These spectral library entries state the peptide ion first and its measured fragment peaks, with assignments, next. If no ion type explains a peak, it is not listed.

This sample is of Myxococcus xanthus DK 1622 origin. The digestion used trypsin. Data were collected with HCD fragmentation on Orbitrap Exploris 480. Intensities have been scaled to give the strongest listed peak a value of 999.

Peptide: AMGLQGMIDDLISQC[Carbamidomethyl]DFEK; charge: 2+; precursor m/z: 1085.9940
260.107:408 b3
373.194:158 b4
698.288:298 y5
826.345:155 y6
913.382:999 y7
1026.466:221 y8
1254.580:243 y10
1482.693:753 y12
1613.752:165 y13
1670.749:818 y14
1781.807:189 y15-NH3
Assignment confidence: confident

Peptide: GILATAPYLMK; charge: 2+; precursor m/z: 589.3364
278.152:97 y2
284.196:443 b3
326.181:99 y5++
374.207:83 y3-NH3
438.738:89 y8-H2O++
495.279:150 y9-H2O++
580.329:120 parent-H2O++
651.355:554 y5
722.391:363 y6
823.435:999 y7
894.475:895 y8
1007.565:279 y9
Assignment confidence: confident